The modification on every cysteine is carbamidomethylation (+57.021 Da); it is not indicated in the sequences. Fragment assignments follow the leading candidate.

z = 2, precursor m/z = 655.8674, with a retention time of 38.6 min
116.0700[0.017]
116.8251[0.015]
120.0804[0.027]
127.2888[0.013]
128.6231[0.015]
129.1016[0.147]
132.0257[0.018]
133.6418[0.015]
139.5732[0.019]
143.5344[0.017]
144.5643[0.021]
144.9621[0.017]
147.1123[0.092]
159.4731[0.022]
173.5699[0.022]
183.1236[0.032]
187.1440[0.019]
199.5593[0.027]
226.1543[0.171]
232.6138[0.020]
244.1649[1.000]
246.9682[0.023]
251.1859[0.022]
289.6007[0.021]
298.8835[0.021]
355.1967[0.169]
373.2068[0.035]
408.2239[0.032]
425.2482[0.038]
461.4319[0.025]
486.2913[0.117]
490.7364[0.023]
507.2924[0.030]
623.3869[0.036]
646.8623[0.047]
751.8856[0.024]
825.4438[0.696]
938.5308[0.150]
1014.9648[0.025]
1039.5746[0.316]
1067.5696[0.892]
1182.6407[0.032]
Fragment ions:
| m/z | ion |
|---|---|
| 147.1123 | y1 +K |
| 244.1649 | y2 +P |
| 373.2068 | y3 +E |
| 486.2913 | y4 +I |
| 183.1236 | b1 +[Delta:H(2)C(2)]-R |
| 425.2482 | b3 +IE |
| 623.3869 | b5 +VV |
| 825.4438 | b7 +SD |
| 938.5308 | b8 +I |
| 1067.5696 | b9 +E |
| 129.1016 | y1-H2O |
| 226.1543 | y2-H2O |
| 355.1967 | y3-H2O |
| 408.2239 | b3-NH3 |
| 507.2924 | b4-NH3 |
| 1039.5746 | a9 |
| 646.8623 | precursor-H2O²⁺ |
Possible sequences:
- [Delta:H(2)C(2)]-RIEVVSDIEPK: 85%
Calculated mass: 1309.7242 Da | Share of listed intensity explained: 89% | Bonds covered: 7 of 10 | From protein: Glutamine cyclotransferase (Fjoh_4569, A5FB48) | Protein's organism: Flavobacterium johnsoniae

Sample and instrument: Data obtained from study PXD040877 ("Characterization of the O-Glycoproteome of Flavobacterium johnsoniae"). The sample under study is from Flavobacterium johnsoniae UW101. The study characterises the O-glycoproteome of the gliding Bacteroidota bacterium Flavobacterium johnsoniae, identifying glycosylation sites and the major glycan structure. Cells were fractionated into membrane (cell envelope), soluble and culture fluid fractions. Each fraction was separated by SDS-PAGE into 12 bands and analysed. The digesting enzyme was trypsin. Instrument used: Orbitrap Fusion Lumos.